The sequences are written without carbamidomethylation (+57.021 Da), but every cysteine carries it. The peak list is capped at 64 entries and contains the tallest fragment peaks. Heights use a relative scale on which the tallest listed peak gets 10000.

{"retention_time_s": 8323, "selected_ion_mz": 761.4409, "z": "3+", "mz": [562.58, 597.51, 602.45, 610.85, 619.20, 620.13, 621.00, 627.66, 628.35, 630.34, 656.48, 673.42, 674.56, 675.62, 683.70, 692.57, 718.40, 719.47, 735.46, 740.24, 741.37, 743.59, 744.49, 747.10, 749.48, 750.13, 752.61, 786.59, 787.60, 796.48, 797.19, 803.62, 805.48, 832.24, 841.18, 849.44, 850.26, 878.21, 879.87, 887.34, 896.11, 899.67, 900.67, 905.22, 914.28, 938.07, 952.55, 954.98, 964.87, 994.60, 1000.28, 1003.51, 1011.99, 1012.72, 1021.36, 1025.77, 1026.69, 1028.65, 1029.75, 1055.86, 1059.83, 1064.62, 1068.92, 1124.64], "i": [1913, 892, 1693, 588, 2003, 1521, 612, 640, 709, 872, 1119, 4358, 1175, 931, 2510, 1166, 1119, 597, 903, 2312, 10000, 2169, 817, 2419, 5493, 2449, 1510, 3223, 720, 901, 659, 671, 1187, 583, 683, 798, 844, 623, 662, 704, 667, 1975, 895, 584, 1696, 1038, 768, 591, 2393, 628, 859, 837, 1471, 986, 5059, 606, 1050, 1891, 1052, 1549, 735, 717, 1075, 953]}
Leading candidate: QILTENRDK[Carbamyl]LELIAQTLLK (moderate)
Precursor neutral mass: 2281.301 Da
Ion assignments: y5 at 602.45; y6 at 673.42; y7 at 786.59; y8 at 899.67; y9 at 1028.65; y15++ at 914.28; y16++ at 964.87; y17++ at 1021.36; b11++ at 692.57; b13++ at 805.48; y6-NH3 at 656.48; b8-H2O at 952.55; b9-H2O++ or y10-H2O++ at 562.58; b18++ or y18-H2O++ at 1068.92; y6 13C at 674.56; y7 13C at 787.60; y8 13C at 900.67; y9 13C at 1029.75

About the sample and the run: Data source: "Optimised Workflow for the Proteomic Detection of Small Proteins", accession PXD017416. In terms of species, the sample is from Bacillus subtilis subsp. subtilis str. 168. Sample conditions: strain: 168 trp+; material: cells; extract: Lys-C digest; method: LTQ Orbitrap Elite, CID. Note that fragmentation was by CID. The fragment scans are low resolution (about ±0.5 m/z).